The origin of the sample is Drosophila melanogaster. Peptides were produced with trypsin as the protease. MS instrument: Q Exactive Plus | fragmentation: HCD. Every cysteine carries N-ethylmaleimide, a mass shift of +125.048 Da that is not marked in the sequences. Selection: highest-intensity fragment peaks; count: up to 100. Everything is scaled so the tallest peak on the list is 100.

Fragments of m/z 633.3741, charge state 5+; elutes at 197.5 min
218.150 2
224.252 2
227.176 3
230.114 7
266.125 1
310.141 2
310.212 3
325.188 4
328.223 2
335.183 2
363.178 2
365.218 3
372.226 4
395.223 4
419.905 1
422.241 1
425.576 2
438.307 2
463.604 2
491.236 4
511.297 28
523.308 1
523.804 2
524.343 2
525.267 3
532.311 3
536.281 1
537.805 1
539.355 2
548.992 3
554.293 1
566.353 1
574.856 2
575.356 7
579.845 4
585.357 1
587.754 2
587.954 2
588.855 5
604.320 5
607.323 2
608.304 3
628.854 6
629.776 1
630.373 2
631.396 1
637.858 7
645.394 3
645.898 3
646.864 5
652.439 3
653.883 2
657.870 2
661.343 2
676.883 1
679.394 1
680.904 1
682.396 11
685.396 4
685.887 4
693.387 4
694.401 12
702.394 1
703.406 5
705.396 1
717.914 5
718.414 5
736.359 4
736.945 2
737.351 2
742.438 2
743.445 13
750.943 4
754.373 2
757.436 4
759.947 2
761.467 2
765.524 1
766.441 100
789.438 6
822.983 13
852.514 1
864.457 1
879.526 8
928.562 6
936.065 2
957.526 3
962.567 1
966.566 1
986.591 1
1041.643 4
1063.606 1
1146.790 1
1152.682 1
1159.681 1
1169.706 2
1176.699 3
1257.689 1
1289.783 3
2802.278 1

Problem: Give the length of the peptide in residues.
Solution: A total of 30 residues.

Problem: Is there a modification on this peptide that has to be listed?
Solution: Negative.

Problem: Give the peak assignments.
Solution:
- 218.150: y(2)
- 365.218: y(3)
- 575.356: y(5)
- 743.445: y(7)
- 372.226: y(7)++
- 928.562: y(9)
- 1041.643: y(10)
- 1169.706: y(11)
- 585.357: y(11)++
- 653.883: y(12)++
- 682.396: y(13)++
- 717.914: y(14)++
- 766.441: y(15)++
- 511.297: y(15)+++
- 822.983: y(16)++
- 548.992: y(16)+++
- 879.526: y(17)++
- 936.065: y(18)++
- 986.591: y(19)++
- 230.114: b(2)
- 554.293: b(5)
- 754.373: b(7)
- 646.864: b(12)++
- 703.406: b(13)++
- 759.947: b(14)++
- 1152.682: y(11)-NH3
- 310.141: b(3)-NH3
- 422.241: b(4)-H2O
- 536.281: b(5)-H2O
- 607.323: b(6)-H2O
- 608.304: b(6)-NH3
- 736.359: b(7)-H2O
- 737.351: b(7)-NH3
- 864.457: b(8)-H2O
- 537.805: b(10)-H2O++
- 637.858: b(12)-H2O++
- 694.401: b(13)-H2O++
- 750.943: b(14)-H2O++
- 629.776: precursor-H2O^5
- 227.176: internal LL
- 266.125: internal HQ
- 310.212: internal PLV
- 325.188: internal PLN
- 328.223: internal TLL
- 363.178: internal PAGH
- 438.307: internal KPLV
- 491.236: internal PAGHQ
- 524.343: internal PLVTL
- 525.267: internal PLNAE
- 604.320: internal PAGHQI
- 718.414: y(14)++ 13C

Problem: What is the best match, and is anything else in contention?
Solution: QTPLNAEKPLVTLLLPAGHQIGKPAPLFAK (confident, 99%)

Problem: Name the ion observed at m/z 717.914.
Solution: The annotation at m/z 717.914 is y(14)++, which stands for the last 14 residues (AGHQIGKPAPLFAK), charge 2+.

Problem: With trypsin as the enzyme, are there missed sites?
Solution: There are none.

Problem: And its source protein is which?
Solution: Methionine--tRNA ligase, cytoplasmic (MetRS, A1ZBE9), residues 767 to 796.